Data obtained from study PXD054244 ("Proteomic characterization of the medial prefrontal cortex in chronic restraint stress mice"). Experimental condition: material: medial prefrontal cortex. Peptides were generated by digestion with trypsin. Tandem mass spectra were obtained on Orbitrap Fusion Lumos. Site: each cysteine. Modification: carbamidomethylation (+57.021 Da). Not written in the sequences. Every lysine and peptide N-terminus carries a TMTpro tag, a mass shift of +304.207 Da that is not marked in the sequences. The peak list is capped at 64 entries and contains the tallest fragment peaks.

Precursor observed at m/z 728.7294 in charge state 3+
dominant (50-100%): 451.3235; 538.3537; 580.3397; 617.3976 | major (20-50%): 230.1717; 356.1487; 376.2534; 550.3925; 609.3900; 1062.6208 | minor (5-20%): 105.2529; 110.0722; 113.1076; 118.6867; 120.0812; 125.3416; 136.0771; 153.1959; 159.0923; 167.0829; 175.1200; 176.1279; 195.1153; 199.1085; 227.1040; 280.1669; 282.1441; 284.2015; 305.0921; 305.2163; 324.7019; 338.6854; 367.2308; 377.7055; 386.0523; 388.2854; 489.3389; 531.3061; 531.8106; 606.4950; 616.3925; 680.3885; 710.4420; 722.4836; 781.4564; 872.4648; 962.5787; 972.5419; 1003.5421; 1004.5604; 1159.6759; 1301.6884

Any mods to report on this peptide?
Nope.

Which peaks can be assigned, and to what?
y1+ +K at 451.3235, y2+ +S at 538.3537, y4+ +GW at 781.4564, b1+ +A at 376.2534, b2+ +I at 489.3389, b3+ +Q at 617.3976, b6+ +PEE at 972.5419, int. SCG at 305.0921, int. PEE at 356.1487, imm. W at 159.0923, intact tag at 305.2163

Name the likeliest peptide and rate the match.
1) AIQPEELASCGWSK (high, 99%)

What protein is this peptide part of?
Ras-specific guanine nucleotide-releasing factor RalGPS1 (Ralgps1, A2AR50), residues 68 to 81.

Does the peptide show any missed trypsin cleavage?
Missed sites: 0.

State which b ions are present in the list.
b1, b2, b3 and b6.